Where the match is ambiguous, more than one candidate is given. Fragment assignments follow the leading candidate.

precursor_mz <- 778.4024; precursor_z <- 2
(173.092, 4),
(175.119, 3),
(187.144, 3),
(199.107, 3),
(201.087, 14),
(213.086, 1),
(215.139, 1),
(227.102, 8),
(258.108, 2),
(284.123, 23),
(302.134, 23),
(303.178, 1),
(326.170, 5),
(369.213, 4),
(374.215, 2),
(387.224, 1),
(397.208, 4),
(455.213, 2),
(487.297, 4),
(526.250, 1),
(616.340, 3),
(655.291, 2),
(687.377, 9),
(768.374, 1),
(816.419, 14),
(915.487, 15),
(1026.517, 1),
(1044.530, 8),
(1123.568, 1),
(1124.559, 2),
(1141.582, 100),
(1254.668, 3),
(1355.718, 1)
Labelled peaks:
173.09 a2
175.12 y1
187.14 int TL-CO
199.11 int PE-CO
201.09 b2
215.14 int TL
227.10 int PE
284.12 b3-H2O
302.13 b3
303.18 y2
326.17 int PEV
374.22 y3
397.21 b4-H2O
455.21 int PEVE
487.30 y4
526.25 int PEVEA
616.34 y5
655.29 int PEVEAE
687.38 y6
816.42 y7
915.49 y8
1026.52 y9-H2O
1044.53 y9
1123.57 y10-H2O
1124.56 y10-NH3
1141.58 y10
1254.67 y11
1355.72 y12
Candidates, best first:
  AETLPEVEAELAQR (prob. 0.99)
Mods: none; Formula: C66H110N18O25; Precursor mass error: +0.8 ppm; Share of listed intensity explained: 97%; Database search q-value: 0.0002

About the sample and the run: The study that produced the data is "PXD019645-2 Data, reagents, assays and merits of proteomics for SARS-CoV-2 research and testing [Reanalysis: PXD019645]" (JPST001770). Protein cleavage by trypsin. These spectra were measured on Orbitrap Fusion Lumos.